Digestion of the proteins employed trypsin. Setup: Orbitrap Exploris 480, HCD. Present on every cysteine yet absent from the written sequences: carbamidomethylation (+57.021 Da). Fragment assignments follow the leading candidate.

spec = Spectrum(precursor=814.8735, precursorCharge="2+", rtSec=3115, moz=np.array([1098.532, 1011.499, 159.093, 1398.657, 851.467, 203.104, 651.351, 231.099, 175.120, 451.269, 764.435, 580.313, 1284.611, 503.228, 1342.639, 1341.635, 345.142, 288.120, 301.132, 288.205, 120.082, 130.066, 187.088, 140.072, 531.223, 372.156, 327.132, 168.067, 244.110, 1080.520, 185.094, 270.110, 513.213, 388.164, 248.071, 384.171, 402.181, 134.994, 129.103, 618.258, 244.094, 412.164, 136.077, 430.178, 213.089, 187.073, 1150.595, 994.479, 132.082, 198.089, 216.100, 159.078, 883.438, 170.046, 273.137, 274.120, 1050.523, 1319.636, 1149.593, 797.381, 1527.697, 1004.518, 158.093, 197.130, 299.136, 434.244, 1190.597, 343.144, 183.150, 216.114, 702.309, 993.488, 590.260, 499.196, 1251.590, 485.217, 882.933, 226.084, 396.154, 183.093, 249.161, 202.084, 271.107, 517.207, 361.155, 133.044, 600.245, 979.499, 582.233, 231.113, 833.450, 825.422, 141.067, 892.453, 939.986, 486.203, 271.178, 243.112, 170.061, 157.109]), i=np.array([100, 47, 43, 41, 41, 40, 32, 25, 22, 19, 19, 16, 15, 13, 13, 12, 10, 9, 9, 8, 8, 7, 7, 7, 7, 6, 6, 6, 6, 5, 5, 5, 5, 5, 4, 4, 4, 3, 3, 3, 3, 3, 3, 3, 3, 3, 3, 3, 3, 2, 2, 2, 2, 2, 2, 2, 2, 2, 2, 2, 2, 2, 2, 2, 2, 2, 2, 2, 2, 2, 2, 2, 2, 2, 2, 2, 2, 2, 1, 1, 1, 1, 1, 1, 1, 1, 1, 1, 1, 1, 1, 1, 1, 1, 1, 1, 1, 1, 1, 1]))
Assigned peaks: 175.120 y1 +R; 288.205 y2 +I; 451.269 y3 +Y; 580.313 y4 +E; 651.351 y5 +A; 764.435 y6 +L; 851.467 y7 +S; 1011.499 y8 +C; 1098.532 y9 +S; 1284.611 y10 +W; 1341.635 y11 +G; 1398.657 y12 +G; 1527.697 y13 +E; 231.099 b2 +TE; 288.120 b3 +G; 345.142 b4 +G; 531.223 b5 +W; 618.258 b6 +S; 157.109 y1-H2O; 158.093 y1-NH3; 271.178 y2-NH3; 434.244 y3-NH3; 833.450 y7-H2O; 993.488 y8-H2O; 994.479 y8-NH3; 1080.520 y9-H2O; 213.089 b2-H2O; 270.110 b3-H2O; 327.132 b4-H2O; 513.213 b5-H2O; 600.245 b6-H2O; 203.104 a2; 503.228 a5; 590.260 a6; 159.078 EG-CO internal; 187.073 EG internal; 216.114 GW-CO internal; 226.084 EGG-H2O internal; 244.094 EGG internal; 244.110 GW internal; 248.071 SC internal; 274.120 WS internal; 301.132 GGW internal; 343.144 CSL-H2O internal; 361.155 CSL internal; 388.164 GGWS internal; 430.178 EGGW internal; 133.044 imm C(cam); 136.077 imm Y; 159.093 imm W; 1342.639 y11 isotope
Call: TEGGWSCSLAEYIR
Estimated probability: 99%
Alternatives: none close
Formula: C70H105N19O24S
Calculated monoisotopic mass: 1627.7301 Da
Precursor error: +1.5 ppm
Share of listed intensity explained: 83%
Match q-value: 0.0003
Order not fixed by the main ion series: none